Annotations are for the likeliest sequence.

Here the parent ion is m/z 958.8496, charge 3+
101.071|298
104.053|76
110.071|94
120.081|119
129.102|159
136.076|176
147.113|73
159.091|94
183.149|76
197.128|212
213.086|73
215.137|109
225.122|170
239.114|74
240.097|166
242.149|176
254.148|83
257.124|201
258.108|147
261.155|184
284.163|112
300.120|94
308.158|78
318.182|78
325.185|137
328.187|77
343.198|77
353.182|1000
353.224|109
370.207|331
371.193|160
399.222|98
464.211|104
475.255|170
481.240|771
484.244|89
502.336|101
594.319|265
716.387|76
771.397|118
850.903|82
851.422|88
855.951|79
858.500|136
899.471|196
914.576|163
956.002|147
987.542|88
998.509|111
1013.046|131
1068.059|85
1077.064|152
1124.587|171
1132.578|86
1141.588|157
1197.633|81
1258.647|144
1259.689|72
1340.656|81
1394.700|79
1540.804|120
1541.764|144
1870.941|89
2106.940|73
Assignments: y1 +K (147.11) | y2 +N (261.16) | y4 +KL (502.34) | y8 (858.50) | y9 +E (987.54) | y10 +H (1124.59) | y12 +TD (1340.66) | y14 +SL (1540.80) | y16++ +AV (855.95) | y17++ +S (899.47) | y18++ +L (956.00) | y20++ +EL (1077.06) | y22++ +LQ (1197.63) | b2 +[Gln->pyro-Glu]-QL (225.12) | b3 +Q (353.18) | b4 +Q (481.24) | b5 +L (594.32) | b7 +QE (851.42) | y1-H2O (129.10) | y20-H2O++ (1068.06) | y21-NH3++ (1132.58) | b4-NH3 (464.21) | b17-NH3 (1870.94) | a2 (197.13) | a3 (325.19) | internal LT (215.14) | internal QE-H2O (240.10) | internal LQ (242.15) | internal QQ (257.12) | internal QE (258.11) | internal LQQ (370.21) | internal LQE (371.19) | immonium Q (101.07) | immonium H (110.07)
Shortlist:
  [Gln->pyro-Glu]-QLQQLQELLSAVSLTDHEGLADKLNK (very strong, 99%)
Theoretical neutral mass: 2873.5135 Da; Explained intensity: 68%; Bond coverage: 17 of 25; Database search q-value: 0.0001; Protein's organism: Homo sapiens; Precursor neutral mass: 2873.527 Da

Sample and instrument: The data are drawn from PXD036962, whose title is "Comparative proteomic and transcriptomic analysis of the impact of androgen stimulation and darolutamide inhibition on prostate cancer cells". Species: Homo sapiens. Peptides were produced with trypsin as the protease. Recorded with HCD fragmentation (instrument: Q Exactive Plus).